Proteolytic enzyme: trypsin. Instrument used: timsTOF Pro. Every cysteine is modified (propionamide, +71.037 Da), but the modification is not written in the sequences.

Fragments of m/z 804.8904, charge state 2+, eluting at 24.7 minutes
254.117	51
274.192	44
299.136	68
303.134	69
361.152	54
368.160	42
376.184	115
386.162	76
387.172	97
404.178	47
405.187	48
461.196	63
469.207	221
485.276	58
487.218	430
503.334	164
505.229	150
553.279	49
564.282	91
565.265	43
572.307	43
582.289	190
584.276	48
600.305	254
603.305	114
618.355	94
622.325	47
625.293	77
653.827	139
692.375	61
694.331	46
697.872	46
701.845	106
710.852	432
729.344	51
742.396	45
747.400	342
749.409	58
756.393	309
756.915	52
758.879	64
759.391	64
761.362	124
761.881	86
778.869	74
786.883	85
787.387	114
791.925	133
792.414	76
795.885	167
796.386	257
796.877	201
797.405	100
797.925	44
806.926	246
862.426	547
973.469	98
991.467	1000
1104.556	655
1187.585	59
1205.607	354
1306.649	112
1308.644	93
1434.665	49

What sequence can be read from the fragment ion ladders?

For precursor m/z 804.8904 and charge 2+: neutral mass 1607.766 Da.

In the y series, reading runs from the C-terminus and begins at water plus a proton (19.018):
y2 274.192: +255.174 = a gap (could be R + V, in either order)
y4 503.334: +229.142 = a gap (could be K + T, in either order)
y5 618.355: +115.021 = D
y6 747.400: +129.045 = E
y7 862.426: +115.026 = D
y8 991.467: +129.041 = E
y9 1104.556: +113.089 = L/I
y10 1205.607: +101.051 = T
y11 1306.649: +101.042 = T
Gap from the last y ion to MH+: 302.12 = a gap (could be C(+71.04) + K, or C(+71.04) + Q, in either order)

b ions, from the N-terminus, starting at a proton (1.007):
b? 303.134: +302.127 = a gap (could be C(+71.04) + K, in either order)
b? 404.178: +101.044 = T
b? 505.229: +101.051 = T
b? 1434.665: +929.436 = an open gap
Mass difference, last b ion to MH+ minus H2O: 156.10 = R

Given the precursor mass, the b ion at 1434.665 and the y ion at 274.192 break bonds that are 99.08 apart: V

That gives {302.127}TTLEDED{229.142}VR; these steps do not settle the rest. Each L may be isoleucine.

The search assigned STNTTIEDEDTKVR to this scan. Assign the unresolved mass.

The gap of 302.127 is STN, calculated 302.123.
The gap of 229.142 is TK, calculated 229.143.
Total: 1607.764 Da calculated, 1607.766 Da from the precursor.

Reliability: 99%
Assignments: 274.192 -> y2 | 303.134 -> b3 | 376.184 -> a4 | 386.162 -> b4-H2O | 404.178 -> b4 | 487.218 -> b5-H2O | 503.334 -> y4 | 505.229 -> b5 | 600.305 -> b6-H2O | 603.305 -> y10^2 | 618.355 -> y5 | 653.827 -> y11^2 | 701.845 -> y12-H2O^2 | 710.852 -> y12^2 | 729.344 -> b7-H2O | 747.400 -> y6 | 761.362 -> y13^2 | 795.885 -> prec-H2O^2 | 796.386 -> prec-NH3^2 | 862.426 -> y7 | 973.469 -> y8-H2O | 991.467 -> y8 | 1104.556 -> y9 | 1187.585 -> y10-H2O | 1205.607 -> y10 | 1306.649 -> y11 | 1434.665 -> b13